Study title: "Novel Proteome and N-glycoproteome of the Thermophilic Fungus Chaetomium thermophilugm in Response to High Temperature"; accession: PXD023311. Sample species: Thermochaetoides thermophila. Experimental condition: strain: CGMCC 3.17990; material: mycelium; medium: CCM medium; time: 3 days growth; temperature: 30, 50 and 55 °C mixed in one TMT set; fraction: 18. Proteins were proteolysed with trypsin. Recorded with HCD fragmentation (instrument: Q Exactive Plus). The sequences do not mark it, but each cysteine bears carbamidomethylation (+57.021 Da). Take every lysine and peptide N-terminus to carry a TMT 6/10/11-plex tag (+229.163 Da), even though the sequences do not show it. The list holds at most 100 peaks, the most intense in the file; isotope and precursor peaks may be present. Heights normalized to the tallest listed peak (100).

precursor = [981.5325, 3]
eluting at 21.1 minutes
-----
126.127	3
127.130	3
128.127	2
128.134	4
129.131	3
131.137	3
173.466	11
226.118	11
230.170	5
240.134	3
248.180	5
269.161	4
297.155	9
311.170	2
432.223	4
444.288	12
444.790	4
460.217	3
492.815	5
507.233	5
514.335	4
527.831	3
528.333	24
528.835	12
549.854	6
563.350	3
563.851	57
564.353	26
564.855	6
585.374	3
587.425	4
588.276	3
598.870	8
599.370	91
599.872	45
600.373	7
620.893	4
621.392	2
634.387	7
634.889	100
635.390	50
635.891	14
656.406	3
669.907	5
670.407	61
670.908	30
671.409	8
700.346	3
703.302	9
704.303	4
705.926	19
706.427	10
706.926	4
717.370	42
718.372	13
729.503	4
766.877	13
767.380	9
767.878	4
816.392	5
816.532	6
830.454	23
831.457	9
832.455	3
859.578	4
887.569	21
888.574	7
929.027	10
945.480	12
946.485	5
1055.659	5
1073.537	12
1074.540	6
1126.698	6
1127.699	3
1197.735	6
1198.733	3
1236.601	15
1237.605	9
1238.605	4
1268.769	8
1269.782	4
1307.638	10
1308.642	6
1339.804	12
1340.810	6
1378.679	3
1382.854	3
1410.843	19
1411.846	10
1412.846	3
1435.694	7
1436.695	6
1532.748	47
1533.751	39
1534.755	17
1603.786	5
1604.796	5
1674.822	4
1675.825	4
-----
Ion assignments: tag reporter 126.13, tag reporter 127.13, tag reporter 128.13, tag reporter 128.13, tag reporter 129.13, tag reporter 131.14, internal APG 226.12, whole tag 230.17, internal APA 240.13, internal AAPG 297.16, internal APAA 311.17, b5(2+) 444.29, b5(2+) 13C 444.79, internal PGAAY 460.22, b6(2+) 492.82, y4 507.23, b7(2+) 528.33, b7(2+) 13C 528.84, b8(2+) 563.85, b8(2+) 13C 564.35, b8(2+) 13C2 564.86, b1 587.43, internal PGAAYQ 588.28, b9(2+) 599.37, b9(2+) 13C 599.87, b9(2+) 13C2 600.37, b10(2+) 634.89, b10(2+) 13C 635.39, b10(2+) 13C2 635.89, b11(2+) 670.41, b11(2+) 13C 670.91, b11(2+) 13C2 671.41, y6-NH3 700.35, b12(2+) 705.93, b12(2+) 13C 706.43, b12(2+) 13C2 706.93, y6 717.37, y6 13C 718.37, b3 729.50, y14(2+) 766.88, y14(2+) 13C 767.38, y14(2+) 13C2 767.88, b4 816.53, y7 830.45, y7 13C 831.46, y7 13C2 832.46, a5 859.58, b5 887.57, b5 13C 888.57, y8 945.48, y8 13C 946.49, b7 1055.66, y9 1073.54, y9 13C 1074.54, b8 1126.70, b8 13C 1127.70, b9 1197.74, b9 13C 1198.73, y10 1236.60, y10 13C 1237.61, y10 13C2 1238.61, b10 1268.77, b10 13C 1269.78, y11 1307.64, y11 13C 1308.64, b11 1339.80, b11 13C 1340.81, y12 1378.68, a12 1382.85, b12 1410.84, b12 13C 1411.85, b12 13C2 1412.85, y13 1435.69, y13 13C 1436.70, y14 1532.75, y14 13C 1533.75, y14 13C2 1534.76, y15 1603.79, y15 13C 1604.80, y16 1674.82, y16 13C 1675.83
Proposed sequence: KAASAPAAAAAAPGAAYQDIPISNMR
Estimated confidence: 99%
PTMs: only the fixed ones
Elemental formula: C123[13C]8H214N34[15N]2O38S
Theoretical neutral mass: 2941.5850 Da
Precursor mass error: -3.2 ppm
Cleavages seen: 20 of 25
Protein: Dihydrolipoyllysine-residue acetyltransferase component of pyruvate dehydrogenase complex, mitochondrial (CTHT_0032020, G0S4X6)
Protein's organism: Chaetomium thermophilum
Observed mass: 2941.576 Da